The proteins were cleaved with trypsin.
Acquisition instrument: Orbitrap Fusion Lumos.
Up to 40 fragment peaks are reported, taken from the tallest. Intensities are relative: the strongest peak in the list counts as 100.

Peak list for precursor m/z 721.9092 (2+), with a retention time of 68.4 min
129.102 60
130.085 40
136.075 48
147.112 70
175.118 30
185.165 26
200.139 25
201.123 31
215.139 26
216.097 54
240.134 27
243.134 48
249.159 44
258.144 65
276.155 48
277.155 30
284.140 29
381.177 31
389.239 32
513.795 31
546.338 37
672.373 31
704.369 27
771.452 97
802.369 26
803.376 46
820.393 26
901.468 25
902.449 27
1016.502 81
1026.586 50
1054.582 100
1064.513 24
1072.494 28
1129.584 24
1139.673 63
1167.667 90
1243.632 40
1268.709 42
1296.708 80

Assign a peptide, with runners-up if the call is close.
YLIRPQPWLEK (0.99)

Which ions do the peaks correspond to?
129.102 (y1-H2O) | 130.085 (y1-NH3) | 136.075 (imm(Y)) | 147.112 (y1) | 215.139 (int LE-CO) | 243.134 (int LE) | 249.159 (a2) | 258.144 (y2-H2O) | 276.155 (y2) | 277.155 (b2) | 284.140 (int PW) | 389.239 (y3) | 546.338 (b4) | 672.373 (y5) | 771.452 (b6) | 1026.586 (a8) | 1054.582 (b8) | 1139.673 (a9) | 1167.667 (b9) | 1268.709 (a10) | 1296.708 (b10)
Apparently also in the isolation window: TPNIDQLAEEGVR, 2+, precursor 721.37. Ions: 175.118 (y1) | 901.468 (y8) | 1016.502 (y9) | 1129.584 (y10) | 1243.632 (y11)